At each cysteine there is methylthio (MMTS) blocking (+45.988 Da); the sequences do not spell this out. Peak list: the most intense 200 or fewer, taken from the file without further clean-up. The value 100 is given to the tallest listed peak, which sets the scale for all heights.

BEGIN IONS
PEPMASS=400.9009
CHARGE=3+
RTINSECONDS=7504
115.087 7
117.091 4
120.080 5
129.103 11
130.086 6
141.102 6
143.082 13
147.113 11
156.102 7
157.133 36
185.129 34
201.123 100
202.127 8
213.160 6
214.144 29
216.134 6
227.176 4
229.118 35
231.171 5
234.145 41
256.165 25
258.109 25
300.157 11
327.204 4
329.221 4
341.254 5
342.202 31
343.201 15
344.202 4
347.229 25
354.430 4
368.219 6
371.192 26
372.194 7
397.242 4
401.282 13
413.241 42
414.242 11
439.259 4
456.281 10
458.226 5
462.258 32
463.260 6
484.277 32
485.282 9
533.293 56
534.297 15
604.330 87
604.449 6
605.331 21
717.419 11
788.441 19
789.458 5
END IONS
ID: DILAAIAADLSK [0.99]
Modifications: none; Chemical formula: C53H93N13O18; Bond coverage: 10 of 11; Neutral mass: 1199.681 Da; Stretches of unproven order: D1-I2
Peak annotations: {"115.087": "AA-CO internal", "129.103": "y(1)-H2O", "130.086": "y(1)-NH3", "143.082": "AA internal", "147.113": "y(1)", "157.133": "LA-CO internal", "185.129": "LA internal", "201.123": "a(2)", "202.127": "a(2) iso1", "216.134": "y(2)-H2O", "227.176": "IL internal", "229.118": "b(2)", "234.145": "y(2)", "256.165": "LAA internal", "258.109": "AAD internal", "300.157": "ADL internal", "327.204": "AAIA internal", "329.221": "y(3)-H2O", "342.202": "b(3)", "347.229": "y(3)", "371.192": "IAAD internal", "372.194": "IAAD internal iso1", "413.241": "b(4)", "414.242": "b(4) iso1", "456.281": "a(5)", "462.258": "y(4)", "463.260": "y(4) iso1", "484.277": "b(5)", "485.282": "b(5) iso1", "533.293": "y(5)", "534.297": "y(5) iso1", "604.330": "y(6)", "605.331": "y(6) iso1", "717.419": "y(7)"}

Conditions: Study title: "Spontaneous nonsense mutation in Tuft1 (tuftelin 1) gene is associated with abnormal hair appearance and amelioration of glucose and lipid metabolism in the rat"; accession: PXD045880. Sample species: Rattus norvegicus. The protease used was trypsin. MS instrument: Orbitrap Exploris 480 | fragmentation: HCD.